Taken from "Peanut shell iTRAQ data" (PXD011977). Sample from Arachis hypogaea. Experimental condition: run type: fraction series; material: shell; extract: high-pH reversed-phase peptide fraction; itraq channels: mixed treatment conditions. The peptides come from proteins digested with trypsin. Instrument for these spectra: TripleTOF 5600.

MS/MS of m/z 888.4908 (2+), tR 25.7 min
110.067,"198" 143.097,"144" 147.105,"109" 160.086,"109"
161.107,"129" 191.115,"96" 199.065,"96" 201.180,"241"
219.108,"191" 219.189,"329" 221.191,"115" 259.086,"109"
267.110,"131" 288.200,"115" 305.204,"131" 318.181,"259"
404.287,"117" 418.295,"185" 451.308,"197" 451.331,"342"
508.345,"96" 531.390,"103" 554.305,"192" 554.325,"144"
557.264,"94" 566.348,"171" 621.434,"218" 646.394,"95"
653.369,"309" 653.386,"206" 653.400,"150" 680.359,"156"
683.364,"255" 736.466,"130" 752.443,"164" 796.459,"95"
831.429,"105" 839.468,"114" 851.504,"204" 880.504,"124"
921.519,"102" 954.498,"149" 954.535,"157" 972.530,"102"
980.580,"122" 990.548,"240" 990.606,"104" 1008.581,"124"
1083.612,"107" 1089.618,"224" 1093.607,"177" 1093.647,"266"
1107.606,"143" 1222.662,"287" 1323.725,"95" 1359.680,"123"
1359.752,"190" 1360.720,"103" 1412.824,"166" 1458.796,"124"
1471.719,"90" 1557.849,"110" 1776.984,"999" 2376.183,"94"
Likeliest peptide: AFVVHELEDDLGK[iTRAQ8plex], high
PTMs: an iTRAQ 8-plex tag on K13; Monoisotopic mass: 1774.9408 Da; Precursor error: +14.8 ppm; Protein's organism: Arachis hypogaea
Assignments:
mz,ion
191.12,a2
318.18,b3
508.35,y2
554.31,b5
621.43,y3
680.36,y9^2
683.36,b6
1093.61,y7
1222.66,y8
1359.68,y9
1458.80,y10
1557.85,y11